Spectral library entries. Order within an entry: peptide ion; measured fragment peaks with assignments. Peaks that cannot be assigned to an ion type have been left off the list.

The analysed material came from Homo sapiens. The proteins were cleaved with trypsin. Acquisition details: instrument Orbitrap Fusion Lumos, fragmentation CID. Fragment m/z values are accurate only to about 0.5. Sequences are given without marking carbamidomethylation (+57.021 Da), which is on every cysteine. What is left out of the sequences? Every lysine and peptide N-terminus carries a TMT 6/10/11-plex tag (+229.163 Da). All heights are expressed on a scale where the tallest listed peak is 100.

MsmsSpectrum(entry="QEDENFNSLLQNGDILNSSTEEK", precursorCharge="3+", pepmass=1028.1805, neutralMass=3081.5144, data=[
    (376.31,37,"y1"),
    (505.36,38,"y2"),
    (634.38,28,"y3"),
    (735.42,28,"y4"),
    (822.53,57,"y5"),
    (831.53,31,"b12(2+)"),
    (860.13,22,"b13(2+)"),
    (889.32,48,"y14(2+)"),
    (908.68,27,"b14-H2O(2+)"),
    (909.49,82,"y6"),
    (910.54,29,"y6 M+1"),
    (917.71,41,"b14(2+)"),
    (974.21,53,"b15(2+)"),
    (992.48,32,"b6"),
    (1106.59,36,"b7"),
    (1119.73,27,"y18(2+)"),
    (1136.66,100,"y8"),
    (1137.60,54,"y8 M+1"),
    (1306.67,74,"b9"),
    (1307.65,69,"b9 M+1"),
    (1419.72,88,"b10"),
    (1420.75,61,"b10 M+1"),
    (1547.79,38,"b11"),
    (1548.71,32,"b11 M+1")
])
Probability correct: 99%

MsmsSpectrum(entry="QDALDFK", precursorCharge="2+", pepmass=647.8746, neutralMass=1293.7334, data=[
    (330.29,3,"a1"),
    (358.24,8,"b1"),
    (376.32,13,"y1"),
    (473.32,47,"b2"),
    (523.41,100,"y2"),
    (524.40,3,"y2 M+1"),
    (544.35,11,"b3"),
    (620.39,3,"y3-H2O"),
    (657.43,6,"b4"),
    (751.55,8,"y4"),
    (772.48,95,"b5"),
    (773.53,4,"b5 M+1"),
    (822.58,42,"y5"),
    (823.47,2,"y5 M+1"),
    (919.52,8,"b6"),
    (937.58,19,"y6")
])
Probability correct: 99%